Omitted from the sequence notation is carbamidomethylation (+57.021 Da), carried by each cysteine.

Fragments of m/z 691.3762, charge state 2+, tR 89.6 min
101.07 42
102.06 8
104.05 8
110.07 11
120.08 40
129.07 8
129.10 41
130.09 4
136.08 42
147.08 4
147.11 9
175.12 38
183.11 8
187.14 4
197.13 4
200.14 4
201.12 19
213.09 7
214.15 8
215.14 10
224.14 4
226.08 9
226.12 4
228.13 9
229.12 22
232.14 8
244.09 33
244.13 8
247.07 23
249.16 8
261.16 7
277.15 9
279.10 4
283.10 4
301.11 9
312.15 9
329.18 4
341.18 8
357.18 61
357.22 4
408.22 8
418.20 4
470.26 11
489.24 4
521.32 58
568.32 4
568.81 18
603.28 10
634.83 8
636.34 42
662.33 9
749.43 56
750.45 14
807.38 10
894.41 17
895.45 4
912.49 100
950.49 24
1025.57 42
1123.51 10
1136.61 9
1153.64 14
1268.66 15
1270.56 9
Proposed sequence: IDQLYLDFAKR - high, 99%
Modifications: none
Molecular formula: C64H100N16O18
Theoretical neutral mass: 1380.7402 Da
Matched intensity: 66%
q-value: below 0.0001
Protein: F-actin cross-linking protein (MEDL_7186, A0A8S3Q5J1)
Taxon: Mytilus edulis
Order taken from the database: F8-K10
Ions assigned:
101.07 42 immonium Q
102.06 8 ?
104.05 8 ?
110.07 11 ?
120.08 40 immonium F
129.07 8 ?
129.10 41 ?
130.09 4 ?
136.08 42 immonium Y
147.08 4 ?
147.11 9 ?
175.12 38 y1
183.11 8 ?
187.14 4 ?
197.13 4 ?
200.14 4 internal AK
201.12 19 a2
213.09 7 ?
214.15 8 ?
215.14 10 ?
224.14 4 ?
226.08 9 ?
226.12 4 ?
228.13 9 ?
229.12 22 b2
232.14 8 ?
244.09 33 internal DQ
244.13 8 ?
247.07 23 ?
249.16 8 internal LY-CO
261.16 7 ?
277.15 9 internal LY
279.10 4 ?
283.10 4 ?
301.11 9 ?
312.15 9 ?
329.18 4 a3
341.18 8 ?
357.18 61 b3
357.22 4 y3-NH3
408.22 8 ?
418.20 4 ?
470.26 11 b4
489.24 4 ?
521.32 58 y4
568.32 4 y9-H2O++
568.81 18 y9-NH3++
603.28 10 ?
634.83 8 y10++
636.34 42 y5
662.33 9 ?
749.43 56 y6
750.45 14 ?
807.38 10 ?
894.41 17 ?
895.45 4 ?
912.49 100 y7
950.49 24 ?
1025.57 42 y8
1123.51 10 ?
1136.61 9 y9-NH3
1153.64 14 y9
1268.66 15 y10
1270.56 9 ?

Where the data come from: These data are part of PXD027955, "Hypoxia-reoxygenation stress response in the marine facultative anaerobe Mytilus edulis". Species: Mytilus edulis. The sample: material: digestive gland mitochondria; extract: phosphoprotein enrichment; treatment: normoxic control. The proteins underwent trypsin digestion. Measurements were performed with Q Exactive as the instrument.